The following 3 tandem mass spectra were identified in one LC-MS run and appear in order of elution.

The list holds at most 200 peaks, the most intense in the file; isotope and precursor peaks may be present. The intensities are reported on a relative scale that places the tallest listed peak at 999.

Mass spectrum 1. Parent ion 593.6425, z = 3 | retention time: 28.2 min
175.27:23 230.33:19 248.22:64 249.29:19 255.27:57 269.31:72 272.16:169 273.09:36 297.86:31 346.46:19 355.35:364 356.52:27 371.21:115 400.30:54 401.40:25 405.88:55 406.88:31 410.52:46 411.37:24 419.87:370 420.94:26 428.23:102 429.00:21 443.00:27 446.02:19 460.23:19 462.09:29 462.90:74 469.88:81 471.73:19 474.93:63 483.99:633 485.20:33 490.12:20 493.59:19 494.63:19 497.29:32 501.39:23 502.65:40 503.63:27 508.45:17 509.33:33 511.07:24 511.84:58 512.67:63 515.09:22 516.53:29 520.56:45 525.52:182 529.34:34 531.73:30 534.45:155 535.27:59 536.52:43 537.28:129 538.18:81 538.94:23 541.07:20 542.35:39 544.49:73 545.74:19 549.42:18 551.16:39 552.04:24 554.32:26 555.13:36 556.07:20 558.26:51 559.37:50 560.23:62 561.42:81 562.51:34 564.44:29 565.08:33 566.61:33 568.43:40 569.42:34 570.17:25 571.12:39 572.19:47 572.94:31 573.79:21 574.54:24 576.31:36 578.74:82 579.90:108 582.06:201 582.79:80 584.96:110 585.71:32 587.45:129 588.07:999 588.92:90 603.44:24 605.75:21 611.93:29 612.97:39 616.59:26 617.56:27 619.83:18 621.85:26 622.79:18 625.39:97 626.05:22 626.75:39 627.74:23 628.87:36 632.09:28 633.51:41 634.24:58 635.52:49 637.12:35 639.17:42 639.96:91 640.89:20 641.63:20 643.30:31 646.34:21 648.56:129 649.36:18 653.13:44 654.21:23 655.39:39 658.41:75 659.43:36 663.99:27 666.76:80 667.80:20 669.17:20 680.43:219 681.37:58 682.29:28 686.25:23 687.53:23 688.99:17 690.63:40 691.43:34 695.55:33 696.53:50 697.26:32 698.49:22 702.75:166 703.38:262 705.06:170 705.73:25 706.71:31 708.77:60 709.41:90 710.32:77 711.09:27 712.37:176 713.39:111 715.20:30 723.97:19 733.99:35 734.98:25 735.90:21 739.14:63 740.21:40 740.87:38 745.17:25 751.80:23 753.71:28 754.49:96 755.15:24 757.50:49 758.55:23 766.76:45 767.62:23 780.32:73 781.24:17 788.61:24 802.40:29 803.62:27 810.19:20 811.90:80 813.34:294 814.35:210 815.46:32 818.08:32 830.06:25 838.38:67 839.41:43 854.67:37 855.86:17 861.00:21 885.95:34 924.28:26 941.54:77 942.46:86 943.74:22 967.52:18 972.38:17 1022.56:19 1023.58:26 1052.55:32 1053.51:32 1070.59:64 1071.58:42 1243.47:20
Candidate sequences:
1) (+229.16)-LGHGDEQTC(+125.05)LVPR (prob. 0.99)
Precursor neutral mass: 1777.906 Da
Identified fragments: 483.99 -> b7++, 419.87 -> b6++, 355.35 -> b5++, 813.34 -> y6+, 712.37 -> y5+, 705.06 -> b10++, 272.16 -> y2+, 534.45 -> b8++, 648.56 -> b9++, 537.28 -> b3+, 371.21 -> y3+, 754.49 -> b11++, 709.41 -> b5+, 941.54 -> y7+, 838.38 -> b6+, 1070.59 -> y8+, 400.30 -> b2+, 839.41 -> b6+ iso1, 1071.58 -> y8+ iso1, 509.33 -> a3+

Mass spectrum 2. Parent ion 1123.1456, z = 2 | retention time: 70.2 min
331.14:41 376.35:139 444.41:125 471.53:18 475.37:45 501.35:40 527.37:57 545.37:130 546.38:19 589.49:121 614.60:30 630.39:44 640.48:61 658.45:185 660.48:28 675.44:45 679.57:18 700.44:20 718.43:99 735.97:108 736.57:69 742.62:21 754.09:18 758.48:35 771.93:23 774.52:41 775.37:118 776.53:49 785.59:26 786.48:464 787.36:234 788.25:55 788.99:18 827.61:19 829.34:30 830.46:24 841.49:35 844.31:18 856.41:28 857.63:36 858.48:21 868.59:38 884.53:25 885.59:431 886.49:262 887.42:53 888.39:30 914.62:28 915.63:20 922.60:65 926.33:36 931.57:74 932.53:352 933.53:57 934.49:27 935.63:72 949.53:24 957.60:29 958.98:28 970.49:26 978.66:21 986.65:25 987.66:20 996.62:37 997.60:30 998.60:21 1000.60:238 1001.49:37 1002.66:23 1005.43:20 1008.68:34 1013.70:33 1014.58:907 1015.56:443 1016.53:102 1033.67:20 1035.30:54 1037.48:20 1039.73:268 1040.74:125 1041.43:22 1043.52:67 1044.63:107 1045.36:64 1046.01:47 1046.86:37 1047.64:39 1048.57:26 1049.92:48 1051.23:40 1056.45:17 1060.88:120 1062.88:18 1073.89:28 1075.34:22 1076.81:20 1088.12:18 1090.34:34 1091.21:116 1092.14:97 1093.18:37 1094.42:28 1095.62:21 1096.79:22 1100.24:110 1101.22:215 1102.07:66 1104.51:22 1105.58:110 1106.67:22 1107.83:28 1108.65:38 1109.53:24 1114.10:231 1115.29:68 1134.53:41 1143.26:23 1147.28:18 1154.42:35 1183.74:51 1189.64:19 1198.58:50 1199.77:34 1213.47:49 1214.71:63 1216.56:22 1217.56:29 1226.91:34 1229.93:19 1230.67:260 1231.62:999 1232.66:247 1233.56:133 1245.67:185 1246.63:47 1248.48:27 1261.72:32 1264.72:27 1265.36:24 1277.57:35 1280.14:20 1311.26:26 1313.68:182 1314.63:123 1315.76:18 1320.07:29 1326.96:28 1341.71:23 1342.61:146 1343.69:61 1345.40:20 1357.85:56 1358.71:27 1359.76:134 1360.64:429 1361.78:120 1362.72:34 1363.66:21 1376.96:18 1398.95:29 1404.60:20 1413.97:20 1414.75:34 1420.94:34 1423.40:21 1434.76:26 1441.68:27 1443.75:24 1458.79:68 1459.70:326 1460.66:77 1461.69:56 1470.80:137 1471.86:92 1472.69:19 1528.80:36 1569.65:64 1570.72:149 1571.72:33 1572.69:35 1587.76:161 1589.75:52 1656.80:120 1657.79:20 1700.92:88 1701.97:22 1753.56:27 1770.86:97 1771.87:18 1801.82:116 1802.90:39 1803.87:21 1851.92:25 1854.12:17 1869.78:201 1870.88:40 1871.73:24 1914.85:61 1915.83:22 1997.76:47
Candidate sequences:
1) (+229.16)-TC(+125.05)TDIK(+229.16)PEWLVK(+229.16) (prob. 0.90)
Precursor neutral mass: 2244.277 Da
Identified fragments: 1000.60 -> y6+, 1114.10 -> prec-H2O++, 1869.78 -> b11+, 1245.67 -> b6+, 1342.61 -> b7+, 376.35 -> y1+, 1470.80 -> y8+, 775.37 -> b4+, 735.97 -> y8++, 1770.86 -> b10+, 1343.69 -> b7+ iso1, 1357.85 -> y7+, 776.53 -> b4+ iso1, 1246.63 -> b6+ iso1, 475.37 -> y2+, 331.14 -> b1+, 774.52 -> y4+, 1870.88 -> b11+ iso1, 1001.49 -> y6+ iso1, 1358.71 -> y7+ iso1, 1851.92 -> b11-H2O+, 1771.87 -> b10+ iso1

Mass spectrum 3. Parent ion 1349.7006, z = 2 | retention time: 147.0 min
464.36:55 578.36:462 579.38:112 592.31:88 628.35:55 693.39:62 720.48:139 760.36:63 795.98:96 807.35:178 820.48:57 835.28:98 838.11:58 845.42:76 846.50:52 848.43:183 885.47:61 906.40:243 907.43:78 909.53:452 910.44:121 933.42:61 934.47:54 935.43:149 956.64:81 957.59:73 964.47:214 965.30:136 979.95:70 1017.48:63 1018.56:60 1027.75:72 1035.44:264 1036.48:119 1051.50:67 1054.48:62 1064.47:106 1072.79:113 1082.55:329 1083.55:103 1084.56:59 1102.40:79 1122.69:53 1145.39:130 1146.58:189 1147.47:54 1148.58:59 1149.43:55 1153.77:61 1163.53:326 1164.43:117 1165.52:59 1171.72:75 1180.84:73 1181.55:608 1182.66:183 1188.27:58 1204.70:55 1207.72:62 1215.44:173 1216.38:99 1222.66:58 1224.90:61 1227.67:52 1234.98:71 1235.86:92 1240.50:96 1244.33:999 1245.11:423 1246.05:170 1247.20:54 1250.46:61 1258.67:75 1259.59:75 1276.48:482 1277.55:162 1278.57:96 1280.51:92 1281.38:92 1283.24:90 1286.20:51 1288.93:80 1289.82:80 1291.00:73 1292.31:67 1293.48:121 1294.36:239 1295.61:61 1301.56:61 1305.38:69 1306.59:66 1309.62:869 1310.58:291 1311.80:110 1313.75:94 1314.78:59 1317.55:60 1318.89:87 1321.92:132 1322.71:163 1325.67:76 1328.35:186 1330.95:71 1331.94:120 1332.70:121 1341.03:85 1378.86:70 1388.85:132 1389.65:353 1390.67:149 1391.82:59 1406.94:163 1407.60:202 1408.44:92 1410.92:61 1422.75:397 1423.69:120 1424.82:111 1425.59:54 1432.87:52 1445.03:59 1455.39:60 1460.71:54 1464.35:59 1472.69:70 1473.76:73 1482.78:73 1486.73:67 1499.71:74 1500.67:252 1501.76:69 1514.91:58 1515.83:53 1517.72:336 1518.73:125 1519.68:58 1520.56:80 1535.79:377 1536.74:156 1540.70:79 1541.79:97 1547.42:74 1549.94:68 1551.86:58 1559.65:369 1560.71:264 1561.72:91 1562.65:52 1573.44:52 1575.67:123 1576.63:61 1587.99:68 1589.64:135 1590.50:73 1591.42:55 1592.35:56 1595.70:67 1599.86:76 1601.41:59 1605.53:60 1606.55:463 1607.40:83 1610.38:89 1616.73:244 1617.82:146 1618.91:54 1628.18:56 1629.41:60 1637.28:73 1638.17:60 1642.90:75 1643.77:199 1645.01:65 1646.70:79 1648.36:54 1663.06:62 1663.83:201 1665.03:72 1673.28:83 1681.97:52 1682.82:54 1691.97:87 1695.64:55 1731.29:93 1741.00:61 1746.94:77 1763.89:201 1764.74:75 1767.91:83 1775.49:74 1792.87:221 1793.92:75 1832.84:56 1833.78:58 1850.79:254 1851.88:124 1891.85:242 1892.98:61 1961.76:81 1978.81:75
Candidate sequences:
1) (+229.16)-FSQQQSFVQLLQEVNDFAGQR (prob. 0.99)
Precursor neutral mass: 2697.387 Da
Identified fragments: 1309.62 -> b9+, 1181.55 -> b8+, 1276.48 -> y11+, 578.36 -> y5+, 1422.75 -> b10+, 1535.79 -> b11+, 1389.65 -> y12+, 1517.72 -> y13+, 1082.55 -> b7+, 1163.53 -> y10+, 1310.58 -> b9+ iso1, 1035.44 -> y9+, 1850.79 -> y16+, 1500.67 -> y13-NH3+, 1616.73 -> y14+, 906.40 -> y8+, 1891.85 -> b14+, 1792.87 -> b13+, 1663.83 -> b12+, 1763.89 -> y15+, 848.43 -> b5+, 1182.66 -> b8+ iso1, 807.35 -> y7+, 1277.55 -> y11+ iso1, 1536.74 -> b11+ iso1, 1390.67 -> y12+ iso1, 935.43 -> b6+, 1617.82 -> y14+ iso1, 720.48 -> b4+, 1851.88 -> y16+ iso1, 1423.69 -> b10+ iso1, 1036.48 -> y9+ iso1, 1164.43 -> y10+ iso1, 579.38 -> y5+ iso1, 1064.47 -> b7-H2O+, 1083.55 -> b7+ iso1, 592.31 -> b3+, 1764.74 -> y15+ iso1, 1793.92 -> b13+ iso1, 1499.71 -> y13-H2O+, 1501.76 -> y13-NH3+ iso1, 1017.48 -> y9-H2O+, 1054.48 -> a7+, 693.39 -> y6+, 1892.98 -> b14+ iso1, 820.48 -> a5+, 1832.84 -> y16-H2O+, 464.36 -> b2+

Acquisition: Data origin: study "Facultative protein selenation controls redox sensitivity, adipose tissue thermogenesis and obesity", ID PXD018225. Source species: Mus musculus. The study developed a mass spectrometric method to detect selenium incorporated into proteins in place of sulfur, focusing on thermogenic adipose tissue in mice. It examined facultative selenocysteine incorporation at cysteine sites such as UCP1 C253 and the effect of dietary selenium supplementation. Digestion was done with trypsin. Spectra from LTQ Orbitrap Velos, fragmentation method CID. The fragment scans are low resolution (about ±0.5 m/z).